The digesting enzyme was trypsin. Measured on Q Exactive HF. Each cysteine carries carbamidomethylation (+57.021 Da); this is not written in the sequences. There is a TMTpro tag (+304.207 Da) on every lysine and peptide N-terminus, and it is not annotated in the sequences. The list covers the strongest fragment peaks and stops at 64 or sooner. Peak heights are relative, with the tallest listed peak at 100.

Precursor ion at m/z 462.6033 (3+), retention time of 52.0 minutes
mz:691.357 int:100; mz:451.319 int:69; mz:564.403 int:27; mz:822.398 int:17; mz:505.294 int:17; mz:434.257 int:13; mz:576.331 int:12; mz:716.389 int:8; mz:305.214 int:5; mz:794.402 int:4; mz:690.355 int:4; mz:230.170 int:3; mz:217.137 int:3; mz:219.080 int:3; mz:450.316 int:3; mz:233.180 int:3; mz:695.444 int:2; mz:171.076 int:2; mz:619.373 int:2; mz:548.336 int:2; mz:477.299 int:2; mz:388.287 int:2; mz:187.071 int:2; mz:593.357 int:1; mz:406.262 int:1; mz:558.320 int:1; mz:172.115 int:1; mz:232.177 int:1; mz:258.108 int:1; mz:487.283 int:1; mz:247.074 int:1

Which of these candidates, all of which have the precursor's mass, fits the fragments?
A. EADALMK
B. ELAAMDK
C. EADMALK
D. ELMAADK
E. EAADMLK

E. How many b and y ions does each candidate match? 5 for A, 2 for B, 5 for C, 2 for D and 8 for E.

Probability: 99%
Assigned peaks: 187.071 internal AD, 219.080 internal DM-CO, 247.074 internal DM, 258.108 internal AAD, 305.214 tag ion, 406.262 a1, 434.257 b1, 451.319 y1, 477.299 a2, 487.283 b2-H2O, 505.294 b2, 548.336 a3, 558.320 b3-H2O, 564.403 y2, 576.331 b3, 691.357 b4, 695.444 y3, 794.402 a5, 822.398 b5